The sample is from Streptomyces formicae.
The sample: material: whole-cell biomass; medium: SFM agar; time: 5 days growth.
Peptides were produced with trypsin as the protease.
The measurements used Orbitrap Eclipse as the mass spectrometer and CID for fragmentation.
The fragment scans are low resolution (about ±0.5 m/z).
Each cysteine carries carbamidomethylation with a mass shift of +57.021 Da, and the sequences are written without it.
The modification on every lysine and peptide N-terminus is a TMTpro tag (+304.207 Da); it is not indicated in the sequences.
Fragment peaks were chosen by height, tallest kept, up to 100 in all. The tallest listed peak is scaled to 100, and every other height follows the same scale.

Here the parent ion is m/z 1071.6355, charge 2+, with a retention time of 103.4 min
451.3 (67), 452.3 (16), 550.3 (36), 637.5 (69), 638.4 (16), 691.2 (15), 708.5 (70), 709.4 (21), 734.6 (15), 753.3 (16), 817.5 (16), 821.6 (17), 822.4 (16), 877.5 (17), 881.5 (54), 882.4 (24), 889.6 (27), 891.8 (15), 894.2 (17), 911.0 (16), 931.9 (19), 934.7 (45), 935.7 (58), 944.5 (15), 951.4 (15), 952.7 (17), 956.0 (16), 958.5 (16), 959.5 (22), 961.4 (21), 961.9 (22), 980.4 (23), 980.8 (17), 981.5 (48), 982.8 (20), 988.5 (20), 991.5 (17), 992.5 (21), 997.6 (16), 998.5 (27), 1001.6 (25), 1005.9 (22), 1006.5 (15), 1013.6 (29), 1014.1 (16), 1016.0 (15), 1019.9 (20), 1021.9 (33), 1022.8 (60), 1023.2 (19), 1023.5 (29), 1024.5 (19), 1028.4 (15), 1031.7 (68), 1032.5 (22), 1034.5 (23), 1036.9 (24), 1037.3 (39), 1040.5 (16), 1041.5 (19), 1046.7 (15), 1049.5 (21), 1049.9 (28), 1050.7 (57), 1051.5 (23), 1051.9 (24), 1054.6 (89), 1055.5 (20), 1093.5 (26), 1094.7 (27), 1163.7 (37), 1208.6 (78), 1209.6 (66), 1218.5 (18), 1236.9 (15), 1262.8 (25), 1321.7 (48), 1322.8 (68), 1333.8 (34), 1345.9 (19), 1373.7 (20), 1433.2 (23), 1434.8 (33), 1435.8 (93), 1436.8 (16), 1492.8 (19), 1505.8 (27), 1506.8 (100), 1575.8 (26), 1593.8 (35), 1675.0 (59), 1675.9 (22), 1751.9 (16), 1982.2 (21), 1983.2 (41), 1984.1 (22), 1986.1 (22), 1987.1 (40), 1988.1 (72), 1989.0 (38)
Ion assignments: 451.3 y1, 452.3 y1 iso1, 550.3 b3 or y2, 637.5 y3, 638.4 y3 iso1, 708.5 y4, 709.4 y4 iso1, 821.6 y5, 881.5 b6, 882.4 b6 iso1, 934.7 y6, 980.4 b7, 1093.5 b8, 1208.6 b9, 1209.6 b9 iso1, 1321.7 b10, 1434.8 b11, 1505.8 b12
Best match: SGTTTEVLDLLASVK - strong, 90%
Modifications: only the fixed ones
Precursor error: +5.8 ppm
Backbone bonds with an ion: 8 of 14
Protein match: Glucosamine-6-phosphate deaminase [isomerizing], alternative (KY5_0986, A0A291Q3F9)
Measured neutral mass: 2141.256 Da
Residues whose order the peaks leave open: S1-E6, S13-V14